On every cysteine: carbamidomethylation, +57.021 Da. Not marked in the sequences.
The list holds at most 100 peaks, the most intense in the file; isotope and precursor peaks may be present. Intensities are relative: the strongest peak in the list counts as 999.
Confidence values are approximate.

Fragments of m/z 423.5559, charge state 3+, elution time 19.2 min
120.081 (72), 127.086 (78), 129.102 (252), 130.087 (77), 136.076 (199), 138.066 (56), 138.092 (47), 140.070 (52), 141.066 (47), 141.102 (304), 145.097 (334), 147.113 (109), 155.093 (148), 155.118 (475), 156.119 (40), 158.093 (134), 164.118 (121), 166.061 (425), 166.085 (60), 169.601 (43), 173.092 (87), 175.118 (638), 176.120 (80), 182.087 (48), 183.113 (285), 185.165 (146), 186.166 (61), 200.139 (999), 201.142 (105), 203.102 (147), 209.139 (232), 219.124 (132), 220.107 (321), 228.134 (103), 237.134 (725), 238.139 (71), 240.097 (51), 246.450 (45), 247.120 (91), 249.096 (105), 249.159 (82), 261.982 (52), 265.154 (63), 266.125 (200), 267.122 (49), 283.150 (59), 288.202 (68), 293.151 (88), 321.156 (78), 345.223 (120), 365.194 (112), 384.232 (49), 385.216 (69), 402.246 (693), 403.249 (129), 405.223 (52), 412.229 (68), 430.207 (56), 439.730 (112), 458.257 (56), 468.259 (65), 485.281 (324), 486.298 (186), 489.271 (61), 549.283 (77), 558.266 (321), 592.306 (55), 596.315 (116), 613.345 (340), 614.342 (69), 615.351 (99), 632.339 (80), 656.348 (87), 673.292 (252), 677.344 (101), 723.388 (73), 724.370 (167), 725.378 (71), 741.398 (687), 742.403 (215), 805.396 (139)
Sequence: NIVHQQM(+15.99)GGLR (confidence 99%)
Elemental formula: C52H89N19O16S
Precursor mass error: +0.3 ppm
Intensity explained: 39%
Bond coverage: 8 of 10
Protein: Inosine-5'-monophosphate dehydrogenase (guaB, B4EY60)
Location: 429-439
Precursor neutral mass: 1267.646 Da
Residues whose order the peaks leave open: N1-I2, V3-H4
Annotated peaks:
200.139 → a2
402.246 → y4
741.398 → y7-CH4SO
175.118 → y1
613.345 → y6-CH4SO
485.281 → y5-CH4SO
742.403 → y7-CH4SO+i
805.396 → y7
158.093 → y1-NH3
403.249 → y4+i
345.223 → y3
365.194 → internal-VHQ
201.142 → a2+i
228.134 → b2
677.344 → y6
176.120 → y1+i
549.283 → y5
385.216 → y4-NH3
288.202 → y2
384.232 → y4-H2O

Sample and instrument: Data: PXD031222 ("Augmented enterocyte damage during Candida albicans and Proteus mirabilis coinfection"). The study covers Candida albicans and Proteus mirabilis HI4320. Sample conditions: strain: HI4320; medium: KBM cell culture medium; treatment: none (unconditioned medium); time: 5 h. Proteolysis was carried out with trypsin. The mass spectrometer was Q Exactive HF.